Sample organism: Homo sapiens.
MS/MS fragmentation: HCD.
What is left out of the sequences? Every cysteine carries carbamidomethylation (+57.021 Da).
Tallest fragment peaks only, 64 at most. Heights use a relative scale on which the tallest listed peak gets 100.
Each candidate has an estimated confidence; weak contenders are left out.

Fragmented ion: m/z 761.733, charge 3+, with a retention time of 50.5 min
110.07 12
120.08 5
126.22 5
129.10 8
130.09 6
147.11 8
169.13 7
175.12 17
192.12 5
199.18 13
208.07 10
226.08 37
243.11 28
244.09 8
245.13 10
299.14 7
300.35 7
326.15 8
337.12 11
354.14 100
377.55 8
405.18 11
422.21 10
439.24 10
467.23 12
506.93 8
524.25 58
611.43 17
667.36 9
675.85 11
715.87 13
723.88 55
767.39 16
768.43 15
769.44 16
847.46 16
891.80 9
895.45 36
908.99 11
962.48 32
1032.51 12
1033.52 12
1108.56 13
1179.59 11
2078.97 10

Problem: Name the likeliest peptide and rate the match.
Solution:
1. (-17.03)-QNQIGLLSPGLFHNNHNLQR (confident, 99%)

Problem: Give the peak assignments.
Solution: y1 175.12, y5 667.36, y7 895.45, y8 1032.51, y9 1179.59, y12^2 723.88, y13^2 767.39, y16^2 908.99, b2 226.08, b3 354.14, b4 467.23, b5 524.25, b2-H2O 208.07, b3-NH3 337.12, a3 326.15, a4 439.24, int NQ 243.11, imm H 110.07, imm F 120.08

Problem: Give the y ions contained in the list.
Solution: y1, y5, y7, y8, y9, y12, y13 and y16.